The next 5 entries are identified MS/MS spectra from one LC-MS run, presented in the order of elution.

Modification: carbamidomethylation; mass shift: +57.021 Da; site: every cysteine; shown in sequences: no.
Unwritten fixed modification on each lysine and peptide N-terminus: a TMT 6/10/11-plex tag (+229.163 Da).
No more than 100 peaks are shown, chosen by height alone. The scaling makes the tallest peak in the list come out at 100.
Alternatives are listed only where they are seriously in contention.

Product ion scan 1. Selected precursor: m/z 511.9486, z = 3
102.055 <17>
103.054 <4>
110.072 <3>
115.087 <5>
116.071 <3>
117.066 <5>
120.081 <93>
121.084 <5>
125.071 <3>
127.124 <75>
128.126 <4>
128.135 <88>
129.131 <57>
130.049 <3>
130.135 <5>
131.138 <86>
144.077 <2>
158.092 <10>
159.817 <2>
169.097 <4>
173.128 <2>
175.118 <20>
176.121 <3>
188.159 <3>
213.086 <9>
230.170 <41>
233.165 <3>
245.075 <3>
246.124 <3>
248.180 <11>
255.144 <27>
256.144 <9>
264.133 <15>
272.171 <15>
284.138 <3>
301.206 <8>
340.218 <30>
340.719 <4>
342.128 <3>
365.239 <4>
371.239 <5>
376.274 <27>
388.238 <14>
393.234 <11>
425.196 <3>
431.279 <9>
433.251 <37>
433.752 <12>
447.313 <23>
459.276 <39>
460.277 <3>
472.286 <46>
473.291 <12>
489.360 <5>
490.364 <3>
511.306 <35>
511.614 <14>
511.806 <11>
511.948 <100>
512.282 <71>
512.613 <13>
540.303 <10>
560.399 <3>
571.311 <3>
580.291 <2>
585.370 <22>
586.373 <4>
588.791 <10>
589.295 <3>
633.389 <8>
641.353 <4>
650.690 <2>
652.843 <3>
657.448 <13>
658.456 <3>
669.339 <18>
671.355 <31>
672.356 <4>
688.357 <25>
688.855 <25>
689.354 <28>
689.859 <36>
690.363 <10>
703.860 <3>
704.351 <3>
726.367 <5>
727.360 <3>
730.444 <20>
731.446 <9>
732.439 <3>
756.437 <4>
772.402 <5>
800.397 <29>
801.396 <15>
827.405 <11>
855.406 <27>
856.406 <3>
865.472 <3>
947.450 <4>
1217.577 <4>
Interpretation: ASAPDEFITVPR at M+2 [99%]
Monoisotopic mass: 1530.8245 Da
Protein: LexA family transcriptional regulator (D0Y83_13545, A0A5P6NDW0)
Assignments:
102.055: imm(E)
120.081: imm(F)
121.084: imm(F) isotope
127.124: reporter ion
128.126: reporter ion
128.135: reporter ion
129.131: reporter ion
130.135: reporter ion
131.138: reporter ion
158.092: y1-NH3
175.118: y1
176.121: y1 isotope
230.170: tag ion
255.144: y2-NH3
272.171: y2
301.206: b1
342.128: PDE internal
371.239: y3
388.238: b2
431.279: a3
459.276: b3
460.277: b3 isotope
472.286: y4
473.291: y4 isotope
585.370: y5
586.373: y5 isotope
671.355: b5
672.356: b5 isotope
732.439: y6
772.402: a6
800.397: b6
801.396: b6 isotope

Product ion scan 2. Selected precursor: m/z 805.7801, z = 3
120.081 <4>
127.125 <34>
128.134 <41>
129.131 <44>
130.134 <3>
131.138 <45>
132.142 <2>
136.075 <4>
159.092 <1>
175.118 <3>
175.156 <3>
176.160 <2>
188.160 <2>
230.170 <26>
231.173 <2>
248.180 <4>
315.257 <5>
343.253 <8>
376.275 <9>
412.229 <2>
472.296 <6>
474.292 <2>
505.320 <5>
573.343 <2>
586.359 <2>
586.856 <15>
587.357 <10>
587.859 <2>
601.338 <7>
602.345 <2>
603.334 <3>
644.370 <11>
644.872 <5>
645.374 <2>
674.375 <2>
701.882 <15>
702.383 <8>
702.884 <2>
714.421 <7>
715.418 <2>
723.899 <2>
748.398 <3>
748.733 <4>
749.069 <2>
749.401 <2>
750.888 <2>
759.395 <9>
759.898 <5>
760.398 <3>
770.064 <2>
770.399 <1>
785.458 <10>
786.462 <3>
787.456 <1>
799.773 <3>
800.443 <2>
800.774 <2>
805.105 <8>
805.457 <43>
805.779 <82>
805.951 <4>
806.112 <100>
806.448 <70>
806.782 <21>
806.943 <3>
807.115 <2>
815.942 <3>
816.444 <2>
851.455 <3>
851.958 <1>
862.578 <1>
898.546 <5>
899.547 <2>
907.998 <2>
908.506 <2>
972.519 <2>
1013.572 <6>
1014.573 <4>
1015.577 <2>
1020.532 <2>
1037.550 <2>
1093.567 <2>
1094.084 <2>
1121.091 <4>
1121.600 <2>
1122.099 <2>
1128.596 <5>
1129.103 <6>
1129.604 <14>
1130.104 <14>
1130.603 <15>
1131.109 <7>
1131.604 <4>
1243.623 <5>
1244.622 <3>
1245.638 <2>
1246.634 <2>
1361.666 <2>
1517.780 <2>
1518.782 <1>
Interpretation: LEELALN[Deamidated]DDYFKEK [99%]
Monoisotopic mass: 2414.3189 Da
Assignments:
120.081: imm(F)
127.125: reporter ion
128.134: reporter ion
129.131: reporter ion
130.134: reporter ion
131.138: reporter ion
132.142: reporter ion isotope
136.075: imm(Y)
230.170: tag ion
231.173: tag ion isotope
315.257: a1
343.253: b1
376.275: y1
472.296: b2
505.320: y2
573.343: a3
586.856: y5++
587.357: y5++ isotope
587.859: y5++ 2nd isotope
601.338: b3
602.345: b3 isotope
644.370: y6++
644.872: y6++ isotope
645.374: y6++ 2nd isotope
701.882: y7++
702.383: y7++ isotope
702.884: y7++ 2nd isotope
714.421: b4
715.418: b4 isotope
750.888: y8-NH3++
759.395: y8++
759.898: y8++ isotope
760.398: y8++ 2nd isotope
785.458: b5
786.462: b5 isotope
799.773: parent-H2O+++
805.779: parent+++
806.112: parent+++ isotope
806.448: parent+++ 2nd isotope
806.782: parent+++ 3rd isotope
815.942: y9++
816.444: y9++ isotope
851.455: y10++
851.958: y10++ isotope
862.578: y3
898.546: b6
899.547: b6 isotope
907.998: y11++
908.506: y11++ isotope
972.519: y12++
1013.572: b7
1014.573: b7 isotope
1015.577: b7 2nd isotope
1020.532: b13++
1128.596: b8
1243.623: b9
1244.622: b9 isotope
1517.780: y8
1518.782: y8 isotope

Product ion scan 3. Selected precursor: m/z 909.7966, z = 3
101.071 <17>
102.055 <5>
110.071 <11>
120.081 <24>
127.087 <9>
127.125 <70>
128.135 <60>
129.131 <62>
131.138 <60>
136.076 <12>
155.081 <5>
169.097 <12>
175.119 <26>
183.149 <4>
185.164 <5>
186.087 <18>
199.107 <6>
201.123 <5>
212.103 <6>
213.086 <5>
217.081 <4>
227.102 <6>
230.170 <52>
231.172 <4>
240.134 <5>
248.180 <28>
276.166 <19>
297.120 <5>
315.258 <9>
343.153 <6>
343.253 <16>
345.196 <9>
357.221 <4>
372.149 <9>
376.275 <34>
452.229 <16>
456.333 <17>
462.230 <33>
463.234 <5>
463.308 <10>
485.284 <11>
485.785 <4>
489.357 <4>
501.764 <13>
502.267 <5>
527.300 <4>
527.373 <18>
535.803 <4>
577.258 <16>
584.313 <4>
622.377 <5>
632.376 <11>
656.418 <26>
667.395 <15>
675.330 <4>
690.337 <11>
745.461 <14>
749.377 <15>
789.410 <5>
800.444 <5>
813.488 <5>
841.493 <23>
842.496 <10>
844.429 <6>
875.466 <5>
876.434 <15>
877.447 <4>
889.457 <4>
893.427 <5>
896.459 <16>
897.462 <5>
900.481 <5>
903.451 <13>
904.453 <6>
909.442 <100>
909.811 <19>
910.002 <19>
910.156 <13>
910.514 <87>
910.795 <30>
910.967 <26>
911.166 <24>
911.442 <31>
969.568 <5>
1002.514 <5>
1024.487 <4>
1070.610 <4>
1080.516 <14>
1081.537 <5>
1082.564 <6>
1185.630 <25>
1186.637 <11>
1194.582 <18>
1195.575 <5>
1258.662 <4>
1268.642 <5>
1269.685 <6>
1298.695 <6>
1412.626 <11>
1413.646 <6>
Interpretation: LIAEGQQTDISM[Oxidation]NGFSVLDGETR at M+1 [90%]
Monoisotopic mass: 2725.3432 Da
Assignments:
101.071: imm(Q)
102.055: imm(E)
120.081: imm(F)
127.125: reporter ion
128.135: reporter ion
129.131: reporter ion
131.138: reporter ion
175.119: y1
230.170: tag ion
231.172: tag ion isotope
276.166: y2
315.258: a1
343.253: b1
456.333: b2
462.230: y4
463.234: y4 isotope
527.373: b3
577.258: y5
656.418: b4
690.337: y6
789.410: y7
841.493: b6
842.496: b6 isotope
876.434: y8
903.451: parent-H2O+++
969.568: b7
1070.610: b8
1080.516: y10
1185.630: b9
1186.637: b9 isotope
1194.582: y11
1195.575: y11 isotope
1298.695: b10

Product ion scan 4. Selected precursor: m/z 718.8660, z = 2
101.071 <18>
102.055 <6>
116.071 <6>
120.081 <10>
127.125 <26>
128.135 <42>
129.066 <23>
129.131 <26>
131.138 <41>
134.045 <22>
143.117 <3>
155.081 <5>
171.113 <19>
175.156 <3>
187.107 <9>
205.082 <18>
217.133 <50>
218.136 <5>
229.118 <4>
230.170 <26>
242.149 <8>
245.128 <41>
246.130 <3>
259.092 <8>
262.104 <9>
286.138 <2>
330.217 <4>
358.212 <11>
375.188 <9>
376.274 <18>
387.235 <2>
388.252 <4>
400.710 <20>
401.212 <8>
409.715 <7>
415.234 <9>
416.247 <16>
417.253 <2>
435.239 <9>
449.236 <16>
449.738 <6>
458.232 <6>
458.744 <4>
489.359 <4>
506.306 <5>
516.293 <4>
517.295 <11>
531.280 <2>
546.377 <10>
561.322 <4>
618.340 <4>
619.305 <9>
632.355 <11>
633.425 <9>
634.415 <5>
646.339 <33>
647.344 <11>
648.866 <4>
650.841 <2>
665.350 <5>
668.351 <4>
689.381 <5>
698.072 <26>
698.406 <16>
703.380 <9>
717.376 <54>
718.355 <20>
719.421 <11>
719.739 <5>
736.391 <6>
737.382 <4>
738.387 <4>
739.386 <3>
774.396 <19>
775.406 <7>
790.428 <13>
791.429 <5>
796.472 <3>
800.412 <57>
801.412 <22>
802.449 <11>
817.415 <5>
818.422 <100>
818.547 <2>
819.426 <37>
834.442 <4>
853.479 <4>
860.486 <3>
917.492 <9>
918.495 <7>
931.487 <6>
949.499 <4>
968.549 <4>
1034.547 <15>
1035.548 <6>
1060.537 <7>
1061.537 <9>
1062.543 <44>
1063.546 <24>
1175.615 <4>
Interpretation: WTEATPFLGAD [99%]
Monoisotopic mass: 1435.7186 Da
Protein: TonB-dependent receptor (D0Y83_06845, A0A5P6NFF2)
Assignments:
102.055: imm(E)
120.081: imm(F)
127.125: reporter ion
128.135: reporter ion
129.131: reporter ion
131.138: reporter ion
134.045: y1
205.082: y2
230.170: tag ion
242.149: LGA internal
262.104: y3
358.212: PFL internal
375.188: y4
388.252: a1
415.234: PFLG internal
416.247: b1
417.253: b1 isotope
517.295: b2
618.340: a3
619.305: y6
646.339: b3
647.344: b3 isotope
790.428: a5
791.429: a5 isotope
800.412: b5-H2O
801.412: b5-H2O isotope
818.422: b5
819.426: b5 isotope
1034.547: a7
1035.548: a7 isotope
1062.543: b7
1063.546: b7 isotope

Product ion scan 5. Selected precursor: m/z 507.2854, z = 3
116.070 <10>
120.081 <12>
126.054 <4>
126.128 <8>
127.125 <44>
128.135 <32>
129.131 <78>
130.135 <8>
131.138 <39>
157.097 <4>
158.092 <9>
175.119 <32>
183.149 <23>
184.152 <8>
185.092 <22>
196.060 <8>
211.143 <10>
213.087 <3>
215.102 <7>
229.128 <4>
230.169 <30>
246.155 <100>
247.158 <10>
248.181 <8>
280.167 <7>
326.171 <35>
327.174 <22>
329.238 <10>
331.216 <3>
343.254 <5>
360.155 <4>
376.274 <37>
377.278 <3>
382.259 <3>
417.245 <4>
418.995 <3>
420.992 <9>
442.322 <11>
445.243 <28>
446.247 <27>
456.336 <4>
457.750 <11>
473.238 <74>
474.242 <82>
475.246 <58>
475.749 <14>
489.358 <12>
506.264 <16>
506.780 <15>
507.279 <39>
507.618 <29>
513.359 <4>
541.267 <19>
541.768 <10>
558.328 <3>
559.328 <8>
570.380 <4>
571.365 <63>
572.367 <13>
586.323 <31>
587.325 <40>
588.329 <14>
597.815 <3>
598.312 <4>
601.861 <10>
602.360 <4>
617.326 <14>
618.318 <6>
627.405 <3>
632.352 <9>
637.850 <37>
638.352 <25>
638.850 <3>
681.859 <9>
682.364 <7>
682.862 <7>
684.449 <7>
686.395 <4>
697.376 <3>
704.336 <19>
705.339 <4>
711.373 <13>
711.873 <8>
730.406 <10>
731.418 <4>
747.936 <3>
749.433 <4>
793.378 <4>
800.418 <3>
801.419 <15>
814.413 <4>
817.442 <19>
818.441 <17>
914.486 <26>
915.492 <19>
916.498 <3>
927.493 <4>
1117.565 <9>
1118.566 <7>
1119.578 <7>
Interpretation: LLDLPWVADAR, carrying a sodium ion in place of a proton (+21.982 Da) at an undetermined site [90%]
Protein: Cell division protein FtsQ (ftsQ, A0A3T1CH02)
Assignments:
126.128: reporter ion
127.125: reporter ion
128.135: reporter ion
129.131: reporter ion
130.135: reporter ion
131.138: reporter ion
158.092: y1-NH3
175.119: y1
229.128: y2-NH3
230.169: tag ion
246.155: y2
247.158: y2 isotope
326.171: DLP internal
343.254: b1
456.336: b2
571.365: b3
572.367: b3 isotope
684.449: b4

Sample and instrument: Material from Qipengyuania flava was analysed. The sample: strain: 21-3; genome: CP032228; material: cells; genotype: wild type; medium: 2216E marine broth in artificial seawater. The enzyme used for digestion was trypsin. Measured on Q Exactive Plus (HCD).